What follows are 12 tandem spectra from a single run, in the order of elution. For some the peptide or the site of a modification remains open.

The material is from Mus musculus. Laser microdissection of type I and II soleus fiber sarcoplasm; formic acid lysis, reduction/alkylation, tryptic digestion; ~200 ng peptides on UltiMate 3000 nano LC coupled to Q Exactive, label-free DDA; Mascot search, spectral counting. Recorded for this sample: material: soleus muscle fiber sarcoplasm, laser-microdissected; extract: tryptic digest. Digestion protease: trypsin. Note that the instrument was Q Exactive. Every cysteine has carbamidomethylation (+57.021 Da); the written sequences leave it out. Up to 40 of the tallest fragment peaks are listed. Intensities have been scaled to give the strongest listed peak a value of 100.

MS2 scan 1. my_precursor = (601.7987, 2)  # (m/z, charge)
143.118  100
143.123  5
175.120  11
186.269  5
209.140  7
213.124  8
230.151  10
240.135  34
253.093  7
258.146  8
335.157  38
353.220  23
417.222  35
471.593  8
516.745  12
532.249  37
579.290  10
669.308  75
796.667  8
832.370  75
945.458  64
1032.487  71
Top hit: unidentified

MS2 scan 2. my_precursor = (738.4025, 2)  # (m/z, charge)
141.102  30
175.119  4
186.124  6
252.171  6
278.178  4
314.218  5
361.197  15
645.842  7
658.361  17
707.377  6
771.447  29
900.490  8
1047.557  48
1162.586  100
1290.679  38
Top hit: no reliable match

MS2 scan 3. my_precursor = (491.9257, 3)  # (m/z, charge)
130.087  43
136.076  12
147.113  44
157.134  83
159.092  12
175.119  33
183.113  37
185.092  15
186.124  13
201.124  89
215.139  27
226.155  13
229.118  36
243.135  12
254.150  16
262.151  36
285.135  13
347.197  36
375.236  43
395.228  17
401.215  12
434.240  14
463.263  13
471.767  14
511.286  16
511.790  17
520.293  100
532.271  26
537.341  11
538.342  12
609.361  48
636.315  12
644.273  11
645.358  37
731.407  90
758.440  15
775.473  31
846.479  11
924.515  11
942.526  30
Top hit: none found

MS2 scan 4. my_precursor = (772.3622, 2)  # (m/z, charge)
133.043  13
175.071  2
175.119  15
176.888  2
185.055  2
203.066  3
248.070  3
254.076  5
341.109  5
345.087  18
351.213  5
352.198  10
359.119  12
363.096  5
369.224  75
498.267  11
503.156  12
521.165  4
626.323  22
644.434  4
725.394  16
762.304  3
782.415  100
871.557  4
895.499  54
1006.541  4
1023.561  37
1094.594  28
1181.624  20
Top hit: DSCSAQLGVQEPPR [confident]
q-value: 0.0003 | Order not shown by the fragments: D1-S2
Matched peaks:
133.043  13 imm(C(cam))
175.071  2 a2
175.119  15 y1
176.888  2 ?
185.055  2 b2-H2O
203.066  3 b2
248.070  3 internal SC
254.076  5 ?
341.109  5 ?
345.087  18 b3-H2O
351.213  5 y3-H2O
352.198  10 y3-NH3
359.119  12 ?
363.096  5 b3
369.224  75 y3
498.267  11 y4
503.156  12 b5-H2O
521.165  4 b5
626.323  22 y5
644.434  4 ?
725.394  16 y6
762.304  3 b7
782.415  100 y7
871.557  4 ?
895.499  54 y8
1006.541  4 ?
1023.561  37 y9
1094.594  28 y10
1181.624  20 y11

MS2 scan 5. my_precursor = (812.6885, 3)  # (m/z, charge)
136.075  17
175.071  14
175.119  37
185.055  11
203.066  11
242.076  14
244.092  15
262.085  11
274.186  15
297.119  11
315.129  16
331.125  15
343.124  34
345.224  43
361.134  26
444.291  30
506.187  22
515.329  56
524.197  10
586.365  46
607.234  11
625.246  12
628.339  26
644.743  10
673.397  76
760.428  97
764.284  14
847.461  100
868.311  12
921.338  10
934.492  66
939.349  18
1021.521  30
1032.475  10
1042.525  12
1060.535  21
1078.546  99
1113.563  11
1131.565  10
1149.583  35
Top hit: DSGTYTCTASNEAGSSSSSAAVAVR [confident]
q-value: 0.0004 | Order not shown by the fragments: D1-S2, G3-T4, C7-E12
Matched peaks:
136.075  17 imm(Y)
175.071  14 a2
175.119  37 y1
185.055  11 b2-H2O
203.066  11 b2
242.076  14 b3-H2O
244.092  15 internal NE
262.085  11 internal TC
274.186  15 y2
297.119  11 internal NEA-H2O
315.129  16 internal NEA
331.125  15 internal SNE
343.124  34 b4-H2O
345.224  43 y3
361.134  26 b4
444.291  30 y4
506.187  22 b5-H2O
515.329  56 y5
524.197  10 b5
586.365  46 y6
607.234  11 b6-H2O
625.246  12 b6
628.339  26 ?
644.743  10 ?
673.397  76 y7
760.428  97 y8
764.284  14 ?
847.461  100 y9
868.311  12 b8-H2O
921.338  10 ?
934.492  66 y10
939.349  18 b9-H2O
1021.521  30 y11
1032.475  10 ?
1042.525  12 ?
1060.535  21 y12-H2O
1078.546  99 y12
1113.563  11 ?
1131.565  10 y13-H2O
1149.583  35 y13

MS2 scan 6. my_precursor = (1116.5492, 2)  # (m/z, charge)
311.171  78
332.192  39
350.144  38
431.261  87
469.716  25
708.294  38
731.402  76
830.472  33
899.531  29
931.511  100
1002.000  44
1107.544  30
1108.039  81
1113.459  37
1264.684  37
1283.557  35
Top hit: ETHKDDGGQYGITVSNVVGQK [probable]
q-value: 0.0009 | Order not shown by the fragments: E1-Q9, Y10-I12, S15-V17, G19-K21
Matched peaks:
311.171  78 ?
332.192  39 y3
350.144  38 b3-H2O
431.261  87 y4
469.716  25 ?
708.294  38 b6-H2O
731.402  76 y7
830.472  33 y8
899.531  29 ?
931.511  100 y9
1002.000  44 ?
1107.544  30 parent-H2O++
1108.039  81 parent-NH3++
1113.459  37 b10-H2O
1264.684  37 y12
1283.557  35 b12-H2O

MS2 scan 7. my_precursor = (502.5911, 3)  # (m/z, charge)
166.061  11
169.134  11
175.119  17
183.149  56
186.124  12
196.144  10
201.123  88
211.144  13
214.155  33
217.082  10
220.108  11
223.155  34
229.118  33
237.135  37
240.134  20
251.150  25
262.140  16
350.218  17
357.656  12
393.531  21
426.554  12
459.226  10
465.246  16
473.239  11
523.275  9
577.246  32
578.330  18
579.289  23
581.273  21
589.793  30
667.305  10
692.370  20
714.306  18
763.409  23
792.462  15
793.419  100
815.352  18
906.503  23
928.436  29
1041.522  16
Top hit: not identified

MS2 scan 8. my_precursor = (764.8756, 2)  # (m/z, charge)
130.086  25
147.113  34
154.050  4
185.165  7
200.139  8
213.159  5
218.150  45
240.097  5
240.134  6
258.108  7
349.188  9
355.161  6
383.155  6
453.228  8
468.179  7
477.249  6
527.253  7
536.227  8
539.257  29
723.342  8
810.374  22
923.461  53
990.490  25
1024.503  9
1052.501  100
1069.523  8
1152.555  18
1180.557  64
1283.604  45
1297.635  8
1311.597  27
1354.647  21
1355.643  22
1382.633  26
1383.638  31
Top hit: unidentified

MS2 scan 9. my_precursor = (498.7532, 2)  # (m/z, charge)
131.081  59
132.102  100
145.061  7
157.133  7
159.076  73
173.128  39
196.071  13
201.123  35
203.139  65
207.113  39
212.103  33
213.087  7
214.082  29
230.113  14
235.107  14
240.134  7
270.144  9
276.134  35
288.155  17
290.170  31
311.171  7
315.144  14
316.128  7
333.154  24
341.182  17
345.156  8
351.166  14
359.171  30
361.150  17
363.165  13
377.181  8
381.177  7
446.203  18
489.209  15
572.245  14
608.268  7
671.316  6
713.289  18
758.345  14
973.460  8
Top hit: no reliable match

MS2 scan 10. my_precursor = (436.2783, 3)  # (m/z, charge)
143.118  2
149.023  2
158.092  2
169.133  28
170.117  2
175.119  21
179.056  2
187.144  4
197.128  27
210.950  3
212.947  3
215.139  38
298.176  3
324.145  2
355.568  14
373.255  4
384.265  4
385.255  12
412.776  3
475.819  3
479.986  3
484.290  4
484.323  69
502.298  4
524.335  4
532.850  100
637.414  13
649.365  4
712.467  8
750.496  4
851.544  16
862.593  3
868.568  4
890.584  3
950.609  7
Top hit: ELPVTLLRPLR [confident]
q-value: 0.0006 | Order not shown by the fragments: E1-L2, L6-R8, P9-L10
Matched peaks:
143.118  2 ?
149.023  2 ?
158.092  2 y1-NH3
169.133  28 internal PV-CO
170.117  2 ?
175.119  21 y1
179.056  2 ?
187.144  4 ?
197.128  27 internal PV
210.950  3 ?
212.947  3 ?
215.139  38 a2
298.176  3 internal PVT
324.145  2 ?
355.568  14 y9+++
373.255  4 ?
384.265  4 y6++
385.255  12 y3
412.776  3 ?
475.819  3 ?
479.986  3 ?
484.290  4 ?
484.323  69 y8++
502.298  4 ?
524.335  4 ?
532.850  100 y9++
637.414  13 y5-NH3
649.365  4 ?
712.467  8 ?
750.496  4 y6-NH3
851.544  16 y7-NH3
862.593  3 ?
868.568  4 y7
890.584  3 ?
950.609  7 y8-NH3

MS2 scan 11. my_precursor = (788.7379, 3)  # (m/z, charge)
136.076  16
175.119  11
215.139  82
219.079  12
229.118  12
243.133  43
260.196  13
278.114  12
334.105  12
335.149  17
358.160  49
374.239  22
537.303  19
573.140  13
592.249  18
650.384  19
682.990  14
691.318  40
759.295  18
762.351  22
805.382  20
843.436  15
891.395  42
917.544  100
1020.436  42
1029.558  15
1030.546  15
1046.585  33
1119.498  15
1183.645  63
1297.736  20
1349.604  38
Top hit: IEDMAM[Oxidation]LTFLHEPAVLYNLK [likely]; or IEDM[Oxidation]AMLTFLHEPAVLYNLK [unlikely]
Too few site-determining ions to place the modification firmly.
Matched peaks (top candidate):
136.076  16 imm(Y)
175.119  11 ?
215.139  82 a2
219.079  12 internal AM[Oxidation]
229.118  12 ?
243.133  43 b2
260.196  13 y2
278.114  12 internal YN
334.105  12 ?
335.149  17 ?
358.160  49 b3
374.239  22 y3
537.303  19 y4
573.140  13 ?
592.249  18 ?
650.384  19 y5
682.990  14 ?
691.318  40 ?
759.295  18 ?
762.351  22 ?
805.382  20 ?
843.436  15 ?
891.395  42 ?
917.544  100 y8
1020.436  42 ?
1029.558  15 y9-NH3
1030.546  15 ?
1046.585  33 y9
1119.498  15 ?
1183.645  63 y10
1297.736  20 ?
1349.604  38 ?

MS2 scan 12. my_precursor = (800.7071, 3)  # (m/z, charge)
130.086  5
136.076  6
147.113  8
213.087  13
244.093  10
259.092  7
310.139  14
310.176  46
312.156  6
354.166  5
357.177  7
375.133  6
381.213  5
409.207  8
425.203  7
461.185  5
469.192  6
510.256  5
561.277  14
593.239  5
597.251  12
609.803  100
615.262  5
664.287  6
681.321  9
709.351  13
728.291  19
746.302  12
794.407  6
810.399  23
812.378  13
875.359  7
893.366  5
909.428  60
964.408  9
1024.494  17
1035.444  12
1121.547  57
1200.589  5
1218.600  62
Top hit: EEIDQMFAAFPPDVTGNLDYK [confident]
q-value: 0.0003 | Order not shown by the fragments: I3-Q5, D13-V14, G16-L18
Matched peaks:
130.086  5 y1-NH3
136.076  6 imm(Y)
147.113  8 y1
213.087  13 internal PD
244.093  10 internal DQ
259.092  7 b2
310.139  14 internal PPD
310.176  46 y2
312.156  6 internal PDV
354.166  5 b3-H2O
357.177  7 internal IDQ
375.133  6 internal DQM
381.213  5 ?
409.207  8 internal PPDV
425.203  7 y3
461.185  5 ?
469.192  6 b4-H2O
510.256  5 internal PPDVT
561.277  14 y10++
593.239  5 ?
597.251  12 b5-H2O
609.803  100 y11++
615.262  5 b5
664.287  6 ?
681.321  9 ?
709.351  13 y6
728.291  19 b6-H2O
746.302  12 b6
794.407  6 ?
810.399  23 y7
812.378  13 ?
875.359  7 b7-H2O
893.366  5 b7
909.428  60 ?
964.408  9 b8
1024.494  17 y9
1035.444  12 b9
1121.547  57 y10
1200.589  5 y11-H2O
1218.600  62 y11